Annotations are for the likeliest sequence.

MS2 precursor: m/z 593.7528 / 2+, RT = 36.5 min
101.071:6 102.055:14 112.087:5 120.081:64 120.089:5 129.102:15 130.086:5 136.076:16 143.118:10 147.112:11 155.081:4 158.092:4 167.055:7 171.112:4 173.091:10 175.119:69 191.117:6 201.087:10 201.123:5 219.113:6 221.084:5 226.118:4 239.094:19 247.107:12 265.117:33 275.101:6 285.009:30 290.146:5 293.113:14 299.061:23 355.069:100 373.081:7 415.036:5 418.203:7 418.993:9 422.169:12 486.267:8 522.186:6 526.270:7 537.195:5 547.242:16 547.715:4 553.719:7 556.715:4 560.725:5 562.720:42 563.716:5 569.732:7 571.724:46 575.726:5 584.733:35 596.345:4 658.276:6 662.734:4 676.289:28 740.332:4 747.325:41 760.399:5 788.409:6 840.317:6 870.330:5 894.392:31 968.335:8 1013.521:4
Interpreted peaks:
- 101.071: Imm-Q
- 102.055: a1
- 112.087: Imm-R-NH3
- 120.081: Imm-F
- 136.076: Imm-Y
- 158.092: y1-NH3
- 175.119: y1
- 265.117: a2
- 275.101: b2-H2O
- 290.146: y2
- 293.113: b2
- 418.203: y3
- 422.169: b3-H2O
- 547.242: y4
- 658.276: y5-H2O
- 676.289: y5
- 747.325: y6
- 894.392: y7
Possible peptides:
1) EYFAEEQDR | 0.99
Monoisotopic mass: 1185.4938 Da | Mass error: -2.3 ppm | Explained intensity: 41% | Bonds covered: 7 of 8 | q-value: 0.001 | Residues the ladder does not order: E1-Y2

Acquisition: The specimen is from Marchantia polymorpha. The sample: run type: fraction series; material: thallus with rhizoids; pooled conditions: Tak-1, Tak-2, Mpfer-1, Mpmri-1; extract: strong cation exchange fractionation; fraction: SCX fraction 5. Digestion of the proteins employed trypsin. Setup: Q Exactive Plus, HCD.